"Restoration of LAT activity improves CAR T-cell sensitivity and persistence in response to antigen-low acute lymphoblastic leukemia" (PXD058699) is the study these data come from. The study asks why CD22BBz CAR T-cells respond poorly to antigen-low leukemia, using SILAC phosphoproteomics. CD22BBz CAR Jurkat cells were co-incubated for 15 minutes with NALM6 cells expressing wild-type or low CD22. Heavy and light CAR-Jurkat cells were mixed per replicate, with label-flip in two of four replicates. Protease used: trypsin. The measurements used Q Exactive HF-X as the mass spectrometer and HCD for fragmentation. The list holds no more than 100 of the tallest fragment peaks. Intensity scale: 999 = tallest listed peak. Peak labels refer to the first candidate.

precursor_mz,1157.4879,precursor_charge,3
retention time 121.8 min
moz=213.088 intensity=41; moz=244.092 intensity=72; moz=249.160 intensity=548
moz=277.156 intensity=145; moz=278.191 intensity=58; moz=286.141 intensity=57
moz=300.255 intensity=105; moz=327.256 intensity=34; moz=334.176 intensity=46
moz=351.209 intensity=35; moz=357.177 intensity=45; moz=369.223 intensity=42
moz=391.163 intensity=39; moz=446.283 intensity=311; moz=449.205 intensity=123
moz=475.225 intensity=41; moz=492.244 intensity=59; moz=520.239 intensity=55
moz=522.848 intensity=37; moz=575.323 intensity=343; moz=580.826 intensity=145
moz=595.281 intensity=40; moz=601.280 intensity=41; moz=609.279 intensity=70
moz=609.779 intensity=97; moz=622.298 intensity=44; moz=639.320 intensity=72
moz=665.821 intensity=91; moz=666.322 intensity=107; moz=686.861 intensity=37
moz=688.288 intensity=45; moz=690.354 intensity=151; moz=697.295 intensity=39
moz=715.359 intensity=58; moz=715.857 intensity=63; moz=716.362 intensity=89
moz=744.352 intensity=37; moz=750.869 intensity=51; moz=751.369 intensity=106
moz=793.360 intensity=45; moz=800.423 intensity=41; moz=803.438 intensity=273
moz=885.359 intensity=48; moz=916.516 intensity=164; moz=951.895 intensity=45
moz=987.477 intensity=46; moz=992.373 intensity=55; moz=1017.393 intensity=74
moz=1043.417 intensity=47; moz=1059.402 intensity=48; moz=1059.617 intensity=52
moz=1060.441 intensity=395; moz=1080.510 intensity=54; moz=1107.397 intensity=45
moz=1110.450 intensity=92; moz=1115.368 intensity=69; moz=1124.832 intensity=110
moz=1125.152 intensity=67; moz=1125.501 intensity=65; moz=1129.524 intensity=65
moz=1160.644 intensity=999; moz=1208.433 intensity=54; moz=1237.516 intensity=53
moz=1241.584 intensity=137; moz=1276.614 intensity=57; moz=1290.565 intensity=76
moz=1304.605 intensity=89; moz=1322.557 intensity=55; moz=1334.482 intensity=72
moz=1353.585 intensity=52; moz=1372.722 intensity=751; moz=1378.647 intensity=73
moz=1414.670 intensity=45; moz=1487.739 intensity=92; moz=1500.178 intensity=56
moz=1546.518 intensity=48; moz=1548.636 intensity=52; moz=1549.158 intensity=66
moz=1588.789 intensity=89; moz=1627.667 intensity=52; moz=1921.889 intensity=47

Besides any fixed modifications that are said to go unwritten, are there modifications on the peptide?
Yes, namely phosphorylation on S8, phosphorylation on T11 and a heavy SILAC label on R30.

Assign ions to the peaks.
1160.644 = y10, 1372.722 = y12, 249.160 = a2, 575.323 = y5, 446.283 = y4, 803.438 = y7, 916.516 = y8, 690.354 = y6, 277.156 = b2, 580.826 = y10^2, 1241.584 = y22-98^2, 449.205 = b4, 1124.832 = p-98^3, 1487.739 = y13, 1588.789 = y14, 1290.565 = y22^2, 244.092 = GDA internal, 492.244 = a5, 278.191 = y2, 286.141 = LGD internal, 520.239 = b5, 992.373 = b17^2, 1353.585 = y24-98^2, 334.176 = b3, 357.177 = LGDA internal, 793.360 = b8-98, 213.088 = DP internal, 391.163 = GDAF internal, 686.861 = y12^2

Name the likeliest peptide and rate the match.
{"YLGDAFGS[Phospho]PQT[Phospho]DHGFETDPDPFLLDEPAPR[Label:13C(6)]": "fairly confident"}

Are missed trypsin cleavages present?
Zero.

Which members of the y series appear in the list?
y2, y4, y5, y6, y7, y8, y10, y12, y13, y14 and y22.

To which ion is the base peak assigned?
The peak at m/z 1160.644 is y10: the last 10 residues (PFLLDEPAPR), charge 1+.

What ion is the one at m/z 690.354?
The identity of the m/z 690.354 peak is y6: the last 6 residues (DEPAPR), charge 1+.